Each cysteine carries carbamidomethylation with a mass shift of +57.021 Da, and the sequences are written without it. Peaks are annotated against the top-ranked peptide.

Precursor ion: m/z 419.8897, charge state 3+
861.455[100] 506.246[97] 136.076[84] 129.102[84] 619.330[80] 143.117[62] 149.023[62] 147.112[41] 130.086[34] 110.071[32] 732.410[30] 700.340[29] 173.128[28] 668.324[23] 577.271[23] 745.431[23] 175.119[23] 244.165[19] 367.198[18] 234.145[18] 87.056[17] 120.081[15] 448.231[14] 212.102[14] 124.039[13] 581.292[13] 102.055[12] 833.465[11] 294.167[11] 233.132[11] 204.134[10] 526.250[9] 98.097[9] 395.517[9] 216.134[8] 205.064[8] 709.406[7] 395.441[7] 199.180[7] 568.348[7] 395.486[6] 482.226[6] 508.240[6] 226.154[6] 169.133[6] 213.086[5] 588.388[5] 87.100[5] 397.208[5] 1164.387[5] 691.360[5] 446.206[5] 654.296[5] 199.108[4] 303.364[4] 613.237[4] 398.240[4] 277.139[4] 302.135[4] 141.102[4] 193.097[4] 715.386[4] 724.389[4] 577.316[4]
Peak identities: y1 147.112, y2 234.145, y3 397.208, y3^2 199.108, y4 526.250, b2 294.167, b4 506.246, b5 619.330, b6 732.410, b7 861.455, y1-18 129.102, y1-17 130.086, y2-18 216.134, y4-18 508.240, b2-17 277.139, b6-17 715.386, a7 833.465, internal PD 213.086, imm. E 102.055, imm. H 110.071, imm. Y 136.076
Best match: HRPDLIEYSK
Match confidence: firm
Precursor mass error: -3.2 ppm; Backbone bonds with an ion: 7 of 9; Source protein: Spectrin beta chain (A0A3Q0KNV9); Protein positions: 214-223; Precursor neutral mass: 1256.647 Da; Order not fixed by the main ion series: H1-R2, P3-D4

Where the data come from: The sample was obtained from Schistosoma mansoni. Reanalysis of shotgun proteomics data from dissected esophageal fragments of adult Schistosoma mansoni worms, aimed at characterising esophageal gland proteins (such as MEG proteins) as potential vaccine antigens. The original design compared esophageal fragments with the posterior male body as a reference proteome. The sample was digested using trypsin. Instrument: Q Exactive HF.